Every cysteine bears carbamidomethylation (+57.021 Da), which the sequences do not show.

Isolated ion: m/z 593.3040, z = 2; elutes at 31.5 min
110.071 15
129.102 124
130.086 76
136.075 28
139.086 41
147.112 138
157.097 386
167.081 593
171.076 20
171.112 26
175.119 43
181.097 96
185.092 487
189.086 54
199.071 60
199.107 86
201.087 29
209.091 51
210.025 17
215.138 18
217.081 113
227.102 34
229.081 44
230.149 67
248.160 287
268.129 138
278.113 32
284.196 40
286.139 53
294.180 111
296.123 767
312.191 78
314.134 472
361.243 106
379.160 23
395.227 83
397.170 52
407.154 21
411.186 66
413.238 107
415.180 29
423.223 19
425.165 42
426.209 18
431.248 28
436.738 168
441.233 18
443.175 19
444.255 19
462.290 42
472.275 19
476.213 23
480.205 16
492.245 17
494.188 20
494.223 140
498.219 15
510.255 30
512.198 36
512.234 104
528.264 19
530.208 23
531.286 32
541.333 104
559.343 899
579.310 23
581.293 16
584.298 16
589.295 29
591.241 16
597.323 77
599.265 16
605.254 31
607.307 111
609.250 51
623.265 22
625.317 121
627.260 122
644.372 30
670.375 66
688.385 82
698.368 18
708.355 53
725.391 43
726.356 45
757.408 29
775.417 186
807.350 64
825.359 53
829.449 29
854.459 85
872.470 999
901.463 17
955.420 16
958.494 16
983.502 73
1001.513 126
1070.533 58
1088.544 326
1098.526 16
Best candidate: PSEPSEPTITK
How sure: confident, 99%
Error: +0.8 ppm | Backbone bonds with an ion: 10 of 10 | Protein match: Titin (TTN, Q8WZ42) | Residues: 32132-32142 | Protein's organism: Homo sapiens | Observed mass: 1184.593 Da
Annotation: y1 = 147.112 | y2 = 248.160 | y3 = 361.243 | y4 = 462.290 | y5 = 559.343 | y6 = 688.385 | y7 = 775.417 | y8 = 872.470 | y8^2 = 436.738 | y9 = 1001.513 | y10 = 1088.544 | b2 = 185.092 | b3 = 314.134 | b4 = 411.186 | b5 = 498.219 | b6 = 627.260 | b8 = 825.359 | y1-H2O = 129.102 | y1-NH3 = 130.086 | y2-H2O = 230.149 | y5-H2O = 541.333 | y6-H2O = 670.375 | y7-H2O = 757.408 | y8-H2O = 854.459 | y9-H2O = 983.502 | y10-H2O = 1070.533 | b2-H2O = 167.081 | b3-H2O = 296.123 | b5-H2O = 480.205 | b6-H2O = 609.250 | b8-H2O = 807.350 | a2 = 157.097 | a3 = 286.139 | a6 = 599.265 | prec-H2O^2 = 584.298 | internal-PT-CO = 171.112 | internal-PT-H2O = 181.097 | internal-SE-CO = 189.086 | internal-SE-H2O = 199.071 | internal-PT = 199.107 | internal-EP-H2O = 209.091 | internal-TI = 215.138 | internal-SE = 217.081 | internal-EP = 227.102 | internal-PTI-H2O = 294.180 | internal-PTI = 312.191 | internal-PTIT = 413.238 | internal-SEPT = 415.180 | internal-EPTI = 441.233 | internal-EPSE = 443.175 | internal-PSEPT = 512.234 | internal-PSEPTI = 625.317

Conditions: Source species: Homo sapiens. Recorded for this sample: clinical group: histologically normal; time: adult; material: heart; extract: SDS-PAGE gel protein fractionation; method: gel fractionation, LTQ Orbitrap Elite; fraction: 03. The digestion used trypsin. Fragmentation method: HCD.